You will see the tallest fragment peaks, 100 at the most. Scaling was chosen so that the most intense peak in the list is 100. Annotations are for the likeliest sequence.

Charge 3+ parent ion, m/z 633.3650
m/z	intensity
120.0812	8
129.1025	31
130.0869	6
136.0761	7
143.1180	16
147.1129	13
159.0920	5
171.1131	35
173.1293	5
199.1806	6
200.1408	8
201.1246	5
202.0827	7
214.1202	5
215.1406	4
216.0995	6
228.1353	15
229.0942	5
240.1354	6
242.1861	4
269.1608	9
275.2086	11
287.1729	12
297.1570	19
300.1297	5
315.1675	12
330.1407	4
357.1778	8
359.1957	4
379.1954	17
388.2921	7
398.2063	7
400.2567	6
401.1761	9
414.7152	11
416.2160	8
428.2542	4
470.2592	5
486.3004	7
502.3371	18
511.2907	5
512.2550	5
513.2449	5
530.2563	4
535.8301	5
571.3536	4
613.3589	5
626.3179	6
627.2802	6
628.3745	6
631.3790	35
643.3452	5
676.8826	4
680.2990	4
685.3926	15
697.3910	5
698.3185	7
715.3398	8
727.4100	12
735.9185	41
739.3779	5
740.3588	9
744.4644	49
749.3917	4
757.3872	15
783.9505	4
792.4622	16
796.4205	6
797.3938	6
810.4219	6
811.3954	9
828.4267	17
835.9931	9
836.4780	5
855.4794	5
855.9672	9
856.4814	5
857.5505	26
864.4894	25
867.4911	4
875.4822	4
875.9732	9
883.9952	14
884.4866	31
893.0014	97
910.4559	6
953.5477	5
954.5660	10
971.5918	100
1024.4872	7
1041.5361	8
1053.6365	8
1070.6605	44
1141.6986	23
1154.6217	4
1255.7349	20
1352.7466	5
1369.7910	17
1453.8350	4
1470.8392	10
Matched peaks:
mz,ion
129.1025,y1-H2O
130.0869,y1-NH3
143.1180,a2
147.1129,y1
171.1131,b2
173.1293,int. SL-CO
200.1408,a3
201.1246,int. SL
202.0827,int. GGS
214.1202,int. VN
215.1406,int. LT
216.0995,int. TN
228.1353,b3
229.0942,int. NN
242.1861,int. LK
275.2086,y2
287.1729,a4
297.1570,b4-H2O
300.1297,int. NNA
315.1675,b4
330.1407,int. TNN
357.1778,int. LEN
359.1957,int. GSLT
388.2921,y3
400.2567,a5
401.1761,int. TNNA
416.2160,int. SLTN
428.2542,b5
470.2592,int. NLLE
486.3004,y8++
502.3371,y4
511.2907,b6-H2O
535.8301,y9++
571.3536,y10++
626.3179,b7-NH3
628.3745,y11++
631.3790,y5
643.3452,b7
676.8826,y12-NH3++
685.3926,y12++
727.4100,y13-NH3++
735.9185,y13++
739.3779,b8-H2O
740.3588,b8-NH3
744.4644,y6
757.3872,b8
783.9505,y14-NH3++
792.4622,y14++
811.3954,b9-NH3
828.4267,b9
855.4794,y16-H2O++
857.5505,y7
864.4894,y16++
867.4911,b17-H2O++
883.9952,y17-H2O++
884.4866,y17-NH3++
893.0014,y17++
954.5660,y8-NH3
971.5918,y8
1041.5361,b11
1053.6365,y9-NH3
1070.6605,y9
1141.6986,y10
1154.6217,b12
1255.7349,y11
1352.7466,y12-NH3
1369.7910,y12
1470.8392,y13
Hits:
1) IGGSLTNNAVNLLENLKK	50%
2) IGGSLTNNAVNILENLKK	50%
The sequence fits with Ile and with Leu.
Neutral mass: 1897.073 Da

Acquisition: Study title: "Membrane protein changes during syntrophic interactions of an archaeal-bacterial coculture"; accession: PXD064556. Species listed for the study: Nitratidesulfovibrio vulgaris str. Hildenborough and Methanococcus maripaludis S2. The sample: treatment: monoculture; material: whole cells; medium: CCMA medium, anaerobic, 37 °C; time: stationary phase. Proteolytic enzyme: trypsin. Instrument and fragmentation method: Orbitrap Exploris 480, HCD.